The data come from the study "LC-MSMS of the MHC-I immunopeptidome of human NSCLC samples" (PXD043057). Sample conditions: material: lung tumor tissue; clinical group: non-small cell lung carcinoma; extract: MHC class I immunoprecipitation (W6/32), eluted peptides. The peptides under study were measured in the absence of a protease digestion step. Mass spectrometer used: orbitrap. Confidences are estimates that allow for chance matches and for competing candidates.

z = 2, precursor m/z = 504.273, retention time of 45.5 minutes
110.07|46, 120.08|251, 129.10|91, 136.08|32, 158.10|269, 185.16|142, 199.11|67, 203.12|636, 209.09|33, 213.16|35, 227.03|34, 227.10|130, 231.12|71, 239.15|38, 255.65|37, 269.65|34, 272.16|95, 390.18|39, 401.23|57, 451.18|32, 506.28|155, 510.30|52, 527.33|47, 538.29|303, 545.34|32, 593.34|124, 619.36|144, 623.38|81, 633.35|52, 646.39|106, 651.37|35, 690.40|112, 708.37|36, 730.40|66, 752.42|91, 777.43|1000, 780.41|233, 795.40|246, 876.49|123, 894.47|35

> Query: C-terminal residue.
Methionine, written M.

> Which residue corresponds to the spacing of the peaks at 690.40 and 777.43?
A residue mass of 87.03, that of serine (S), matches the observed gap of 87.03.

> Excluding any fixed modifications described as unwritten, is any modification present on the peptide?
None to report.

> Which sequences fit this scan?
MVSAIVRTM
Posterior probability: 99%
Could also be: none

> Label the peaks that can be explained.
a(2) 203.12
b(2) 231.12
internal-SAI 272.16
y(3)-NH3 390.18
y(4) 506.28
y(5) 619.36
y(6) 690.40
y(7) 777.43
y(8) 876.49
Likely co-fragmented peptide: IVSDFTIGR, charge 2, m/z 504.28; its peaks: b(2) 213.16, y(5) 593.34, y(6) 708.37, y(7) 795.40, y(8) 894.47